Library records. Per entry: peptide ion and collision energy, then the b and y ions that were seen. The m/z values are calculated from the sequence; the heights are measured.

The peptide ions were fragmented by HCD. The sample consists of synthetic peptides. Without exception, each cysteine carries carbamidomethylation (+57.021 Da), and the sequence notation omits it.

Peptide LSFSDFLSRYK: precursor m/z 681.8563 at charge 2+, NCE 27
-----
[147.113, 84] "y1+",
[201.123, 222] "b2+",
[310.176, 113] "y2+",
[348.192, 48] "b3+",
[407.235, 38] "y6++",
[435.224, 59] "b4+",
[464.748, 30] "y7++",
[466.277, 79] "y3+",
[508.264, 164] "y8++",
[527.272, 48] "b9++",
[550.251, 142] "b5+",
[553.309, 341] "y4+",
[581.798, 1000] "y9++",
[625.314, 782] "y10++",
[666.393, 305] "y5+",
[697.319, 50] "b6+",
[810.403, 27] "b7+",
[813.462, 435] "y6+",
[928.489, 316] "y7+",
[1015.521, 494] "y8+",
[1053.536, 108] "b9+",
[1162.589, 252] "y9+",
[1216.600, 68] "b10+",
[1249.621, 105] "y10+"
-----

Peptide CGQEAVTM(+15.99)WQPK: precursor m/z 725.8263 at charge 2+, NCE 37
-----
[147.113, 354] "y1+",
[218.059, 399] "b2+",
[244.166, 1000] "y2+",
[346.118, 736] "b3+",
[475.161, 111] "b4+",
[546.198, 102] "b5+",
[806.387, 406] "y6+",
[976.492, 186] "y8+",
[1105.535, 134] "y9+"
-----

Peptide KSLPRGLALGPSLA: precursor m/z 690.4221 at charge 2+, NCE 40
-----
[203.139, 330] "y2+",
[216.134, 66] "b2+",
[290.171, 55] "y3+",
[329.218, 73] "b3+",
[376.742, 35] "b7++",
[387.224, 216] "y4+",
[412.261, 80] "b8++",
[444.245, 56] "y5+",
[468.803, 71] "b9++",
[497.314, 136] "b10++",
[545.840, 51] "b11++",
[557.329, 24] "y6+",
[582.372, 140] "b5+",
[589.356, 74] "b12++",
[639.394, 57] "b6+",
[752.478, 135] "b7+",
[823.515, 556] "b8+",
[936.599, 445] "b9+",
[993.620, 1000] "b10+",
[1051.626, 259] "y11+",
[1164.710, 63] "y12+",
[1177.705, 89] "b12+",
[1251.742, 127] "y13+"
-----

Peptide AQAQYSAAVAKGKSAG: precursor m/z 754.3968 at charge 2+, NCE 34
-----
[136.074, 24] "Imm-Y",
[147.076, 11] "y2+",
[200.103, 1000] "b2+",
[234.108, 22] "y3+",
[271.140, 348] "b3+",
[362.203, 42] "y4+",
[399.199, 108] "b4+",
[419.225, 156] "y5+",
[473.769, 17] "y11++",
[547.320, 228] "y6+",
[562.262, 49] "b5+",
[618.357, 303] "y7+",
[649.294, 14] "b6+",
[654.849, 65] "y14++",
[681.362, 20] "b14++",
[717.425, 130] "y8+",
[718.878, 13] "y15++",
[720.331, 11] "b7+",
[788.462, 170] "y9+",
[791.368, 23] "b8+",
[859.500, 154] "y10+",
[946.532, 315] "y11+",
[1109.595, 269] "y12+",
[1237.654, 70] "y13+",
[1308.691, 116] "y14+"
-----

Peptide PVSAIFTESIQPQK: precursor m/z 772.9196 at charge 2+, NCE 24
-----
[147.113, 38] "y1+",
[197.128, 298] "b2+",
[275.171, 13] "y2+",
[284.160, 152] "b3+",
[355.198, 467] "b4+",
[372.224, 682] "y3+",
[468.282, 445] "b5+",
[500.283, 152] "y4+",
[613.367, 41] "y5+",
[615.350, 188] "b6+",
[700.399, 153] "y6+",
[716.398, 75] "b7+",
[829.441, 185] "y7+",
[845.440, 80] "b8+",
[930.489, 419] "y8+",
[932.472, 51] "b9+",
[1045.556, 39] "b10+",
[1077.557, 1000] "y9+",
[1173.615, 198] "b11+",
[1190.642, 239] "y10+",
[1261.679, 108] "y11+",
[1348.711, 460] "y12+",
[1398.726, 12] "b13+",
[1447.779, 26] "y13+"
-----

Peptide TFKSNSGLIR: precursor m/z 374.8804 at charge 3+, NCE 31
-----
[144.605, 8] "y2++",
[175.119, 454] "y1+",
[201.147, 39] "y3++",
[249.123, 50] "b2+",
[288.203, 660] "y2+",
[401.287, 381] "y3+",
[437.759, 237] "y8++",
[458.309, 602] "y4+",
[464.250, 56] "b4+",
[511.293, 38] "y9++",
[545.341, 246] "y5+",
[578.293, 12] "b5+",
[659.383, 201] "y6+",
[722.347, 13] "b7+",
[746.416, 1000] "y7+",
[874.510, 34] "y8+"
-----

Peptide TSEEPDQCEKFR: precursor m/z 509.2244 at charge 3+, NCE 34
-----
[175.119, 82] "y1+",
[189.087, 197] "b2+",
[318.130, 25] "b3+",
[322.187, 81] "y2+",
[370.181, 20] "y5++",
[434.211, 90] "y6++",
[447.172, 11] "b4+",
[450.282, 75] "y3+",
[491.724, 91] "y7++",
[540.251, 1000] "y8++",
[579.325, 58] "y4+",
[604.772, 49] "y9++",
[669.293, 69] "y10++",
[712.809, 73] "y11++",
[739.356, 96] "y5+",
[867.414, 73] "y6+",
[982.441, 74] "y7+",
[1079.494, 132] "y8+",
[1208.536, 8] "y9+"
-----

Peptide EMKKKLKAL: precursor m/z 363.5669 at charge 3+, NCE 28
-----
[132.102, 188] "y1+",
[203.139, 75] "y2+",
[331.234, 120] "y3+",
[414.805, 72] "y7++",
[443.781, 99] "b7++",
[444.318, 59] "y4+",
[479.299, 1000] "b8++",
[480.325, 151] "y8++"
-----

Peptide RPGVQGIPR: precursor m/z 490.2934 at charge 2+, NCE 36
-----
[175.119, 332] "y1+",
[272.172, 223] "y2+",
[298.169, 65] "b6++",
[354.711, 11] "b7++",
[410.251, 27] "b4+",
[412.243, 283] "y8++",
[442.277, 112] "y4+",
[538.310, 33] "b5+",
[570.336, 121] "y5+",
[595.331, 381] "b6+",
[669.404, 66] "y6+",
[708.415, 476] "b7+",
[726.426, 271] "y7+",
[805.468, 84] "b8+",
[823.478, 1000] "y8+"
-----

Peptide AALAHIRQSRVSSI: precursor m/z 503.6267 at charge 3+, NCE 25
-----
[110.071, 4] "Imm-H",
[132.102, 19] "y1+",
[143.081, 212] "b2+",
[219.134, 10] "y2+",
[256.166, 127] "b3+",
[327.203, 31] "b4+",
[367.227, 27] "b7++",
[431.256, 7] "b8++",
[464.262, 34] "b5+",
[466.767, 73] "y8++",
[474.772, 3] "b9++",
[523.309, 142] "y9++",
[577.346, 12] "b6+",
[591.839, 368] "y10++",
[602.357, 3] "b11++",
[627.357, 808] "y11++",
[645.873, 8] "b12++",
[683.899, 1000] "y12++",
[689.389, 36] "b13++",
[719.418, 174] "y13++",
[776.426, 10] "y7+"
-----

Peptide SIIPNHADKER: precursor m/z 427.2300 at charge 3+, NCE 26
-----
[175.119, 33] "y1+",
[201.123, 213] "b2+",
[304.162, 5] "y2+",
[314.207, 21] "b3+",
[378.193, 117] "y6++",
[432.257, 57] "y3+",
[435.215, 110] "y7++",
[483.741, 1000] "y8++",
[540.283, 638] "y9++",
[547.283, 38] "y4+",
[596.825, 4] "y10++",
[618.321, 90] "y5+",
[755.379, 91] "y6+",
[869.422, 48] "y7+",
[966.475, 19] "y8+"
-----

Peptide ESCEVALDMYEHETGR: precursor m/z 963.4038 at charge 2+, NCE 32
-----
[175.119, 64] "y1+",
[217.082, 63] "b2+",
[232.140, 89] "y2+",
[333.188, 259] "y3+",
[377.113, 275] "b3+",
[462.231, 178] "y4+",
[506.155, 316] "b4+",
[511.722, 19] "y8++",
[599.290, 399] "y5+",
[605.224, 127] "b5+",
[625.777, 44] "y10++",
[661.296, 90] "y11++",
[676.261, 137] "b6+",
[710.830, 57] "y12++",
[728.332, 224] "y6+",
[775.351, 17] "y13++",
[789.345, 36] "b7+",
[855.367, 61] "y14++",
[891.396, 293] "y7+",
[898.883, 20] "y15++",
[904.372, 30] "b8+",
[1022.436, 514] "y8+",
[1137.463, 795] "y9+",
[1250.547, 593] "y10+",
[1321.584, 1000] "y11+",
[1420.653, 249] "y12+",
[1464.577, 20] "b12+",
[1549.695, 105] "y13+",
[1593.620, 18] "b13+"
-----